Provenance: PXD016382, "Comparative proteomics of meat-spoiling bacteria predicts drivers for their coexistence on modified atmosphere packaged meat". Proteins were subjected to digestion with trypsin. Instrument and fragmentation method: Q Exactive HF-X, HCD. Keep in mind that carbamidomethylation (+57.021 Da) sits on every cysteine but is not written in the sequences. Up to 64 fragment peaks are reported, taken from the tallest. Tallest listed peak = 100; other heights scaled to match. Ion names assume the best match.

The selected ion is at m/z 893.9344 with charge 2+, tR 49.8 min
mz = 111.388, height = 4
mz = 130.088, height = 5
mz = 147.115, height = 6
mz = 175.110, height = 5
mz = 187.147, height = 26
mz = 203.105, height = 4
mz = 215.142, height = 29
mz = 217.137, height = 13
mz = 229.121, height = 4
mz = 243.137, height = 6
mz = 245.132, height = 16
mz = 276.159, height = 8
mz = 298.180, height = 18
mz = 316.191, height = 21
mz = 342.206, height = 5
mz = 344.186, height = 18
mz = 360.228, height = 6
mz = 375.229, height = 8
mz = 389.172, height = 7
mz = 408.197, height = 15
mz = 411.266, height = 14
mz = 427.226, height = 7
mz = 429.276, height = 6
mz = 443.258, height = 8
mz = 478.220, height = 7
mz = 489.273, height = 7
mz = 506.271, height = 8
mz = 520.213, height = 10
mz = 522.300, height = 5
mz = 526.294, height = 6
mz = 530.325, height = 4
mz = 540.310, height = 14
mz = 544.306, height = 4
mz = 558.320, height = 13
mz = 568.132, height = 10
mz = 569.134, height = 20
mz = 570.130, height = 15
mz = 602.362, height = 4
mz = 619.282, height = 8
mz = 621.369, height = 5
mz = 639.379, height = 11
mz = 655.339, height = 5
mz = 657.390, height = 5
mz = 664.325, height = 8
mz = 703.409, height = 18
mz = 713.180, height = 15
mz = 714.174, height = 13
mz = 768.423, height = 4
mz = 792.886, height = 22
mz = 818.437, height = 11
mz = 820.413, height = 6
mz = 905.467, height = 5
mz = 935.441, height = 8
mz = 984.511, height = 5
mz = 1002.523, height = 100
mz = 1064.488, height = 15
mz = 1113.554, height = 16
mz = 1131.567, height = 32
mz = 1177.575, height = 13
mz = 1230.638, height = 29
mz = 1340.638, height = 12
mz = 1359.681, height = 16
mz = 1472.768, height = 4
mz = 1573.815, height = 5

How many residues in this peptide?
Peptide length = 16 residues.

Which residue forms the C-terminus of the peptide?
Lysine, K.

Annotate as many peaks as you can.
147.115 → y1
276.159 → y2
478.220 → y4
664.325 → y6
820.413 → y8
935.441 → y9
1064.488 → y10
1177.575 → y11
1340.638 → y12
792.886 → y14^2
203.105 → b2
130.088 → y1-NH3
175.110 → a2

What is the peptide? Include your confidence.
TTPFYIEDGVSVSDEK (99%)

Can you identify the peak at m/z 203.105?
Peak m/z 203.105 -> b2: the first 2 residues (TT), charge 1+.

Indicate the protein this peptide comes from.
Aspartate--tRNA(Asp/Asn) ligase (aspS, A0AAW9K0X2, Carnobacterium maltaromaticum), residues 110 to 125.

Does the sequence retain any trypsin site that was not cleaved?
Zero missed sites.

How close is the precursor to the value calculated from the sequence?
The deviation from the calculated m/z of 893.9227 is +13.1 ppm.